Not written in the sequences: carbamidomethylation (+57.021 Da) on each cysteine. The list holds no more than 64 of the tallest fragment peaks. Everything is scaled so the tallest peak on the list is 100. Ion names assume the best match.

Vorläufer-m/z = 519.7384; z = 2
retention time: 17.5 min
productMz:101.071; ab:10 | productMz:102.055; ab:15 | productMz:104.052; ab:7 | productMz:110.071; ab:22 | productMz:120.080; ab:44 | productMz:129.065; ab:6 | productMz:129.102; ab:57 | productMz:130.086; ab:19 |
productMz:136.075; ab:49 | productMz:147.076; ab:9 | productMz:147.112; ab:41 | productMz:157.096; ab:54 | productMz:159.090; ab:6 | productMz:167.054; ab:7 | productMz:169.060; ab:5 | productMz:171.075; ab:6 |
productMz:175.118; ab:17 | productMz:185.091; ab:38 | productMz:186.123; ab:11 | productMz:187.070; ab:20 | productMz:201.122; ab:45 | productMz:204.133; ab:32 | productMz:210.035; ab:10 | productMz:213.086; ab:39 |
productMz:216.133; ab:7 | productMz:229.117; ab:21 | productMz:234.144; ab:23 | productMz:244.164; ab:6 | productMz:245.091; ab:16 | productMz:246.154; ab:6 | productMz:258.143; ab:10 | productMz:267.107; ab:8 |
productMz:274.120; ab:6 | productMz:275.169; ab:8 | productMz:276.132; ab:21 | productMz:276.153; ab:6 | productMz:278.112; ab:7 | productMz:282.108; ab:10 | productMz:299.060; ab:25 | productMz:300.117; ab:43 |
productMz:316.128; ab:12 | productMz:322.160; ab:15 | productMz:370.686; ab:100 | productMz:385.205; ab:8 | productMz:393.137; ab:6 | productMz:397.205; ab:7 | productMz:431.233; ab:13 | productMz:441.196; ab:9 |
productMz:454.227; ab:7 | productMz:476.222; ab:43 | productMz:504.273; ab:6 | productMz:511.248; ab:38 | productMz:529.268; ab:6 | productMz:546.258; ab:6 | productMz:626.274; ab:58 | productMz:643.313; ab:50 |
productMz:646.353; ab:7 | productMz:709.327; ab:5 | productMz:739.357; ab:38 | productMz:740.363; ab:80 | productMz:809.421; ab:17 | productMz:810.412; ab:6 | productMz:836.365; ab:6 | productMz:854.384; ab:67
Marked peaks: y1+ +K 147.112, y2+ +S 234.144, y3+ +Y 397.205, y4+ +G 454.227, y5+ +G 511.248, y6+ +D 626.274, y7+ +I 739.357, y8+ +D 854.384, y9++ +P 476.222, b2+ +SP 185.091, b3+ +D 300.117, y1-H2O+ 129.102, y1-NH3+ 130.086, y2-H2O+ 216.133, b3-H2O+ 282.108, a2+ 157.096, int(GGY) 278.112, int(DGGY) 393.137, int(PDID) 441.196, immonium Y 136.075
Proposed peptides:
#1 SPDIDGGYSK 0.99
Formula: C44H67N11O18
Error: -4.1 ppm
Intensity explained: 44%
Backbone bonds with an ion: 9 of 9
Neutral mass: 1037.462 Da
Specificity: one end was not made by the enzyme

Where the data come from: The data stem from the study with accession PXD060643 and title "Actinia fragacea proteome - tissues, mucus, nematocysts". The origin of the sample is Actinia fragacea. Sample conditions: extract: SDT buffer protein extract, trypsin digest. Enzyme used for proteolysis: trypsin. The spectra come from Q Exactive HF, and fragmentation was by HCD.